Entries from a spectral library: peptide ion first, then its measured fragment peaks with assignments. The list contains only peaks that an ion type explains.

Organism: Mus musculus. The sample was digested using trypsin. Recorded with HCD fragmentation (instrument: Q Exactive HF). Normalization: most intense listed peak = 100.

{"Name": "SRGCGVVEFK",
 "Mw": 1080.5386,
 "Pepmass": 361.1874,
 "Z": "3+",
 "peak_mz": [102.056, 120.081, 129.102, 130.086, 147.113, 261.651, 294.181, 391.199, 405.214, 423.223, 433.199, 461.192, 522.292, 532.266, 560.260, 763.381],
 "y": [6, 100, 45, 26, 52, 4, 53, 5, 21, 12, 13, 42, 16, 24, 24, 4],
 "annotation": ["immonium E", "immonium F", "y1-H2O+", "y1-NH3+", "y1+", "y4++", "y2+", "y7++", "y3-H2O+", "y3+", "a5+", "b5+", "y4+", "a6+", "b6+", "y7-H2O+"]}
Estimated probability: 99%

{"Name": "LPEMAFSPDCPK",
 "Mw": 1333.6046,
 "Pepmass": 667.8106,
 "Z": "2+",
 "peak_mz": [102.055, 104.053, 120.081, 129.102, 130.087, 147.113, 183.149, 211.144, 244.165, 340.189, 347.175, 358.141, 429.181, 559.254, 611.268, 646.281, 793.358, 864.391, 995.425, 1124.461],
 "y": [29, 24, 94, 89, 51, 100, 42, 38, 63, 31, 32, 35, 21, 54, 43, 53, 73, 61, 93, 60],
 "annotation": ["immonium E", "immonium M", "immonium F", "y1-H2O+", "y1-NH3+", "y1+", "a2+", "b2+", "y2+", "b3+", "y3+", "int(PEM)", "int(PEMA)", "y5+", "y11++", "y6+", "y7+", "y8+", "y9+", "y10+"]}
Estimated probability: 99%

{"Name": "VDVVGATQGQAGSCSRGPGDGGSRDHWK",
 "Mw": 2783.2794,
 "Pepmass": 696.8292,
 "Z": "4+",
 "peak_mz": [101.072, 129.102, 147.113, 157.097, 187.108, 212.104, 215.103, 230.113, 286.176, 314.171, 371.190, 470.263, 471.731, 672.300, 714.984, 748.670, 772.348, 791.357, 824.379, 851.372, 870.887, 879.886, 915.411, 942.446, 970.919, 979.432, 979.939, 998.935, 1007.951, 1063.457, 1071.978, 1072.479, 1122.505, 1186.523],
 "y": [12, 14, 27, 10, 16, 14, 58, 28, 11, 100, 12, 11, 21, 24, 12, 40, 18, 55, 24, 17, 13, 51, 55, 17, 11, 10, 16, 14, 77, 15, 15, 25, 15, 14],
 "annotation": ["immonium Q", "y1-H2O+", "y1+", "int(VG)", "a2+", "int(GPG)", "b2+", "int(TQ)", "a3+", "b3+", "y5++", "b5+", "y8++", "y20+++", "y21+++", "y22+++", "b25+++", "y24+++", "y25+++", "y16++", "y17-H2O++", "y17++", "y18++", "y8+", "y19-NH3++", "y19++", "y19++ M+1", "y20-H2O++", "y20++", "y21-NH3++", "y21++", "y21++ M+1", "y22++", "y24++"]}
Estimated probability: 99%